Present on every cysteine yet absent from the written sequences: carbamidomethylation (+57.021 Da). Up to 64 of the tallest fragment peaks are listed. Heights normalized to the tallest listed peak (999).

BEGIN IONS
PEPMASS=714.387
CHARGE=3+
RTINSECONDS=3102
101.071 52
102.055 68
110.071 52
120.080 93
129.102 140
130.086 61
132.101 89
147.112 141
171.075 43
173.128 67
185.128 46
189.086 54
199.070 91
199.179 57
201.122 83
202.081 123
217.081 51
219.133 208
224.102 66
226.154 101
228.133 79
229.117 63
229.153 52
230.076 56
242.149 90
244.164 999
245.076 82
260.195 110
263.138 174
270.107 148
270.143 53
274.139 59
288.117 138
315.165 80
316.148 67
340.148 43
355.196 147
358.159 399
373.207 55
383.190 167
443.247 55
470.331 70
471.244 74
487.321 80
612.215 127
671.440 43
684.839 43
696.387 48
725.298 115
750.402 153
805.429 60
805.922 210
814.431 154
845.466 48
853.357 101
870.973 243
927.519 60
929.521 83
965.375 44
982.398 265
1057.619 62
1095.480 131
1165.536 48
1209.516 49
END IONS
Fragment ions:
- y1 +K, 147.11
- y2 +L, 260.20
- y4 +NI, 487.32
- y4++, 244.16
- y6 +AI, 671.44
- y8 +EE, 929.52
- y9 +K, 1057.62
- y13++, 750.40
- y14++ +Q, 814.43
- y15++ +L, 870.97
- y16++ +L, 927.52
- b2 +ES, 217.08
- b3 +A, 288.12
- y1-H2O, 129.10
- y1-NH3, 130.09
- y14-H2O++, 805.43
- y14-NH3++, 805.92
- b2-H2O, 199.07
- b3-H2O, 270.11
- b4-H2O, 383.19
- a1, 102.06
- a2, 189.09
- internal-AL, 185.13
- internal-IN, 228.13
- internal-LQ, 242.15
- imm Q, 101.07
Interpretation: ESALLQANQEKEEAINILK [99%]
Modifications: none
Molecular formula: C92H157N25O33
Calculated mass: 2140.1376 Da
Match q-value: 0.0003
Protein: Rootletin-like isoform X1 (LOC116290534, A0A6P8HCS5)
Measured neutral mass: 2140.139 Da

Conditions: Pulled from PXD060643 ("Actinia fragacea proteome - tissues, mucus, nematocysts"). The material is from Actinia fragacea. Experimental condition: extract: SDT buffer protein extract, trypsin digest. The proteins had been digested by trypsin. Which instrument? Q Exactive HF.